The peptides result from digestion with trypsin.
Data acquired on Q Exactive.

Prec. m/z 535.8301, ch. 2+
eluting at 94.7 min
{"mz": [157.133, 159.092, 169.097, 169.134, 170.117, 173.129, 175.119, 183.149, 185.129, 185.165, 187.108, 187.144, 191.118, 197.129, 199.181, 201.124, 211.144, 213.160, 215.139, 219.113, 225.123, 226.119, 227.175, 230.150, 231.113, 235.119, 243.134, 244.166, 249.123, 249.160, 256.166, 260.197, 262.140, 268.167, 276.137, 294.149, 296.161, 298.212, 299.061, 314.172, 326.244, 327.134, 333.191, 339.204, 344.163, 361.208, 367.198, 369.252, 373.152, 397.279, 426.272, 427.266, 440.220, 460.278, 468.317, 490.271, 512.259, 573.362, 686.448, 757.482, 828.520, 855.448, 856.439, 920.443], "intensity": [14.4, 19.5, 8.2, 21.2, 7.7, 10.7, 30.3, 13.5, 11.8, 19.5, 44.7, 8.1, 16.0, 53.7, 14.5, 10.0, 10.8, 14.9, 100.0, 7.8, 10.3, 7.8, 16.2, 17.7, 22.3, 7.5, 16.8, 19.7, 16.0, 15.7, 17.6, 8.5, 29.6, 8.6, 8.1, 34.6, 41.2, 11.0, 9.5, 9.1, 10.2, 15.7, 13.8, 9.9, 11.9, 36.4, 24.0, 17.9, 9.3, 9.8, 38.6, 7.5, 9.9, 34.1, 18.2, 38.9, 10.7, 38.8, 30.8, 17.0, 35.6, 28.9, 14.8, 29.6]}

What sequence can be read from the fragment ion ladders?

The precursor at m/z 535.8301 with charge 2+ has a neutral mass of 1069.646 Da.

y series, read from the C-terminus, starting from water plus a proton (19.018):
y2 262.140: +243.122 = perhaps D + K, or R + S (order unknown)
y3 361.208: +99.068 = V
y4 460.278: +99.070 = V
y5 573.362: +113.084 = L/I
y6 686.448: +113.086 = L/I
y7 757.482: +71.034 = A
y8 828.520: +71.038 = A
From the last y ion to the whole peptide (MH+): 242.13 = perhaps E + L/I, or K + N (order unknown)

b series, N-terminal residue first, counted from a proton (1.007):
b2 243.134: +242.127 = perhaps E + L/I, or K + N (order unknown)
b3 314.172: +71.038 = A

Together the steps give [gap 242.127]AALLVV[gap 243.122], with each open stretch written as its mass. Any L could be I.

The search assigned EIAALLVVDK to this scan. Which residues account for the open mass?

The gap of 242.127 is EI, calculated 242.127.
The gap of 243.122 is DK, calculated 243.122.
The peptide's calculated mass is 1069.638 Da.

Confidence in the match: 0.99
Fragment matches:
a(2): 215.139
b(2)-H2O: 225.123
b(2): 243.134
int(IAA): 256.166
y(2): 262.140
b(3)-H2O: 296.161
int(ALL): 298.212
b(3): 314.172
int(LLV): 326.244
y(3): 361.208
b(4)-H2O: 367.198
int(IAAL): 369.252
int(ALLV): 397.279
y(4): 460.278
y(5): 573.362
y(6): 686.448
y(7): 757.482
y(8): 828.520